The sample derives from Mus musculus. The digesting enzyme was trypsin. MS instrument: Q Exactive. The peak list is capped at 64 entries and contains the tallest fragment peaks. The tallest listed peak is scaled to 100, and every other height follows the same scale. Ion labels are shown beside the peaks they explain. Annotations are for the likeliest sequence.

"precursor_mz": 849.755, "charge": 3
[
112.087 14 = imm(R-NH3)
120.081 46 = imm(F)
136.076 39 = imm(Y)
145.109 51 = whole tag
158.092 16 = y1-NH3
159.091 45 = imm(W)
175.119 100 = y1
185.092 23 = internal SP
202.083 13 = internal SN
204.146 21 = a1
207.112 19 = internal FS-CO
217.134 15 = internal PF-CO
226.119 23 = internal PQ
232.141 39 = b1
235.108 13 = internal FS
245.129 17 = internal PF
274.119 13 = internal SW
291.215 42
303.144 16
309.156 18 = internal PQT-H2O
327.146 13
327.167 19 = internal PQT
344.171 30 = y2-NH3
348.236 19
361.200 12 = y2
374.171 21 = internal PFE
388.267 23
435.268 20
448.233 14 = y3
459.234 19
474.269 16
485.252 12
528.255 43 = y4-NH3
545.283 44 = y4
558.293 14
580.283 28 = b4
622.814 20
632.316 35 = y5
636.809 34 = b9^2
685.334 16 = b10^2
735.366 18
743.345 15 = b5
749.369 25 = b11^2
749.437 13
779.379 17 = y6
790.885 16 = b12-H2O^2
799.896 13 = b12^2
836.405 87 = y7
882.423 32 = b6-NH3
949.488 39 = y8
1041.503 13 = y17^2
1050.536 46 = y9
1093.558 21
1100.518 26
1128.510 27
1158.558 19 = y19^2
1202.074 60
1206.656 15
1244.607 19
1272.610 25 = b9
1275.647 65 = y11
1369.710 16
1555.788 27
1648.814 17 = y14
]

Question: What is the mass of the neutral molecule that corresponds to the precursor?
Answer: 2546.243 Da, i.e. (m/z − 1.00728) × 3.

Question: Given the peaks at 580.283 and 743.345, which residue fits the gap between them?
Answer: The distance between the peaks is 163.062, which fits the residue mass of tyrosine (Y), 163.063.

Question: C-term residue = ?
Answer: R = arginine.

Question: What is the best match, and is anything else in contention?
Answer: {"[iTRAQ4plex]-SFSNYRPFEPQTLGFSPSWR": "very high, 99%"}

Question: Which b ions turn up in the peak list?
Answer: b1, b4, b5, b9, b10, b11 and b12.

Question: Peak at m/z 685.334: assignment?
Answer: That peak, m/z 685.334, is b10^2: the first 10 residues (SFSNYRPFEP), charge 2+.